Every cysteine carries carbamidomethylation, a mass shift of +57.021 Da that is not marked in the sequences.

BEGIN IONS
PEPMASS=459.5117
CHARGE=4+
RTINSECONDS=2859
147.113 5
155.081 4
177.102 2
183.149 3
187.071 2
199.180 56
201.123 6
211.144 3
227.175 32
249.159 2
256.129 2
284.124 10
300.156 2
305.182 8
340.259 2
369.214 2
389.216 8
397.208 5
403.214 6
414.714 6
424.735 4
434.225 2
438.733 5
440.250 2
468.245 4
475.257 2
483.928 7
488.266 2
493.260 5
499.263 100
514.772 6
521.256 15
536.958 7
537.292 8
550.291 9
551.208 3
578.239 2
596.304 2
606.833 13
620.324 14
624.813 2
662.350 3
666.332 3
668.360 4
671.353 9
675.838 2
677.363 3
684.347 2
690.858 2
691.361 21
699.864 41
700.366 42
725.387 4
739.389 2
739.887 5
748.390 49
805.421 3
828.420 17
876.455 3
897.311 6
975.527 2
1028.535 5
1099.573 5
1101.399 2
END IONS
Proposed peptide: LLLPGELAK(lac)HAVSEGTK
Confidence: 0.75
Measured neutral mass: 1834.018 Da
Marked peaks:
y1	147.11
y3	305.18
y4	434.23
y5	521.26
y6	620.32
y7	691.36
y8	828.42
y8++	414.71
y9	1028.54
y9++	514.77
y10	1099.57
y10++	550.29
y11++	606.83
y12++	671.35
y13++	699.86
y14++	748.39
y14+++	499.26
y15+++	536.96
b2	227.18
b3	340.26
y12-H2O++	662.35
y13-H2O++	690.86
y14-H2O++	739.39
a2	199.18
int(PG)	155.08
int(LP-CO)	183.15
int(GE)	187.07
int(LP)	211.14
int(PGE)	284.12
int(GEL)	300.16
int(LPGE)	397.21
int(PGELA)	468.25
int(PGELAK(lac))	668.36
y15+++ 13C	537.29
y13++ 13C	700.37

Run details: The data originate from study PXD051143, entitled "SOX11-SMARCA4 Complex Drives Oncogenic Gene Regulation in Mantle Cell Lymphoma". Source species: Homo sapiens. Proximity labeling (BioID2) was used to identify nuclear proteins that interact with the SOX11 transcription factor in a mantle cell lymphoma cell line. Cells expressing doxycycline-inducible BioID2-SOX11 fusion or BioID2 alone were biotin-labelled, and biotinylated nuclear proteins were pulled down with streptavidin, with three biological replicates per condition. Recorded for this sample: strain: JVM2; material: nuclear protein extract; genotype: BioID2-SOX11 fusion; treatment: doxycycline 0.1 ug/mL and biotin 50 uM; time: 24 h; extract: streptavidin pull-down of biotinylated proteins. Digestion enzyme: trypsin. Which instrument and fragmentation? Orbitrap Fusion Lumos and HCD.